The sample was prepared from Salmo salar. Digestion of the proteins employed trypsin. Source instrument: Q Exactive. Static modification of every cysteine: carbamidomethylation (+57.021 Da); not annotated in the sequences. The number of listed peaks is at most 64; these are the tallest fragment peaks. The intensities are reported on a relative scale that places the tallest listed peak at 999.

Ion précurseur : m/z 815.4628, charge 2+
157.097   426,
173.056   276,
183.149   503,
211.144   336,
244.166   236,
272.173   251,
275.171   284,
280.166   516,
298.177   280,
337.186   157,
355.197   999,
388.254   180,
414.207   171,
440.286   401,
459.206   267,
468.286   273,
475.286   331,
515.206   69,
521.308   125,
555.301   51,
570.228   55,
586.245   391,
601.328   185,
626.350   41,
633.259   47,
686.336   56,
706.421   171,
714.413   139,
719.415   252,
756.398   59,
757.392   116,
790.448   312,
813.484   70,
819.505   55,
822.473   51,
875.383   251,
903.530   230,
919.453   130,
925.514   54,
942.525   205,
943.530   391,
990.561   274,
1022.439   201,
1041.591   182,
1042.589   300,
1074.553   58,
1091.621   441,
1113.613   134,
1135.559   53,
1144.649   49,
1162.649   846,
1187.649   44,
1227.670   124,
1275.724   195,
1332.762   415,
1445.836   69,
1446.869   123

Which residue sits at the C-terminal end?
Lysine (K).

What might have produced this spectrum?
{"SPLGIATSLAMLSLGAK": 0.99}

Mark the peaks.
{"a2": 157.097, "PL-CO internal": 183.149, "PL internal": 211.144, "y3": 275.171, "b3-H2O": 280.166, "b3": 298.177, "b4-H2O": 337.186, "b4": 355.197, "y4": 388.254, "a5": 440.286, "b5": 468.286, "y5": 475.286, "b6-H2O": 521.308, "y15-H2O 2+": 714.413, "y7": 719.415, "y8": 790.448, "b9-H2O": 822.473, "y9": 903.530, "y10": 990.561, "y11": 1091.621, "y12-H2O": 1144.649, "y12": 1162.649, "y13": 1275.724, "y14": 1332.762, "y15": 1445.836}

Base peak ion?
m/z 355.197 is identified as b4, representing the first 4 residues (SPLG), charge 1+.